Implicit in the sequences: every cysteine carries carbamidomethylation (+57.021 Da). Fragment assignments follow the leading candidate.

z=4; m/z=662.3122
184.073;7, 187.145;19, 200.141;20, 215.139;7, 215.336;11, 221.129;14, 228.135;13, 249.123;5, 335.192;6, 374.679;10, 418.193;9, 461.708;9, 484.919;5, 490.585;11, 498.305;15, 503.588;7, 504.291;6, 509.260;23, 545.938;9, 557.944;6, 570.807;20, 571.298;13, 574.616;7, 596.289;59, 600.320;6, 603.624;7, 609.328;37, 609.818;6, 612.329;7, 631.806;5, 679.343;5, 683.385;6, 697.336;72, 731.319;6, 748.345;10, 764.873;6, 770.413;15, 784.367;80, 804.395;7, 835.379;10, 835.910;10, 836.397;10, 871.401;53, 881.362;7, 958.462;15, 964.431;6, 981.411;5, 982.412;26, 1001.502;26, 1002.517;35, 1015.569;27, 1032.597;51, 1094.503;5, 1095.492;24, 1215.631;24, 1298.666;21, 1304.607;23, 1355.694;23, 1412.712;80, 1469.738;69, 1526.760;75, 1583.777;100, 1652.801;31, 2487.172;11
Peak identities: 784.37 (y8), 697.34 (y7), 596.29 (y6), 871.40 (y9), 509.26 (y5), 498.31 (b4), 770.41 (b8), 836.40 (b20-NH3^2+), 683.39 (b7), 335.19 (y3)
Peptide call: RLLDGGASSMISTGGGGGGGSSSTSSSSTK, strong, 90%
Mass error: -0.1 ppm; Cleavages seen: 9 of 29; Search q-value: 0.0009; From protein: Keratin 15 (krt15, B0UYS0); Organism: Danio rerio; Residues the ladder does not order: R1-D4, G5-A7, S9-S21, S28-K30

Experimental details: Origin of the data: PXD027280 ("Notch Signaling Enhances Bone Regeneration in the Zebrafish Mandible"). Taxon: Danio rerio. Sample conditions: material: regenerating mandible tissue. Enzymatic digestion was performed using trypsin. Recorded on Q Exactive HF. Peaks come from MaxQuant's processed lists, in which most multiply charged fragments are given as 1+.